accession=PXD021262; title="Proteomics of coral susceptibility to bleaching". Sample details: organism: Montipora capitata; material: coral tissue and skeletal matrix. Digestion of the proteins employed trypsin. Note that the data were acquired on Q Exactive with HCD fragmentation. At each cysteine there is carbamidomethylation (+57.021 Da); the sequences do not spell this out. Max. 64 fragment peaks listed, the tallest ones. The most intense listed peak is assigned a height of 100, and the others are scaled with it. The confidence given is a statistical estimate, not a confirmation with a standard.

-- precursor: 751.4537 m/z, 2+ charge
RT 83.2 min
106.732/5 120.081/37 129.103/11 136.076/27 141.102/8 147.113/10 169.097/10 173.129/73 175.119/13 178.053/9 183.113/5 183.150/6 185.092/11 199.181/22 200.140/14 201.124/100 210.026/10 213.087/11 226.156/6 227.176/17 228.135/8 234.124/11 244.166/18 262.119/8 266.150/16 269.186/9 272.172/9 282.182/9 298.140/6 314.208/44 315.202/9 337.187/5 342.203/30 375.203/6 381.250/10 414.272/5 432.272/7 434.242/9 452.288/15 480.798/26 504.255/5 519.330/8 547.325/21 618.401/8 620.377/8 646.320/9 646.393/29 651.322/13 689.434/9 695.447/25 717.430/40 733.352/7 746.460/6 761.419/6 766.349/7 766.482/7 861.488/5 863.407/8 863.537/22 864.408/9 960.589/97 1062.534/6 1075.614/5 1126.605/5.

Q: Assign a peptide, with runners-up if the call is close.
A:
1. SILLDPPAPALVAPK | near certain

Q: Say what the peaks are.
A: 129.103 = y(1)-H2O; 141.102 = internal PA-CO; 147.113 = y(1); 169.097 = internal PA; 173.129 = a(2); 183.113 = b(2)-H2O; 185.092 = internal DP-CO; 199.181 = internal IL-CO; 201.124 = b(2); 213.087 = internal DP; 226.156 = y(2)-H2O; 227.176 = internal IL; 244.166 = y(2); 266.150 = internal PPA; 282.182 = internal PAL; 314.208 = b(3); 315.202 = y(3); 337.187 = internal PAPA; 342.203 = internal LLD; 381.250 = internal PALV; 414.272 = y(4); 432.272 = y(9)^2; 434.242 = internal PPAPA; 452.288 = internal PALVA; 480.798 = y(10)^2; 547.325 = internal PPAPAL; 695.447 = y(7); 766.482 = y(8); 863.537 = y(9); 960.589 = y(10); 1075.614 = y(11)

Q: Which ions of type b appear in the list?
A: b2 and b3.

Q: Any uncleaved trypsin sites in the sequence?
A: None.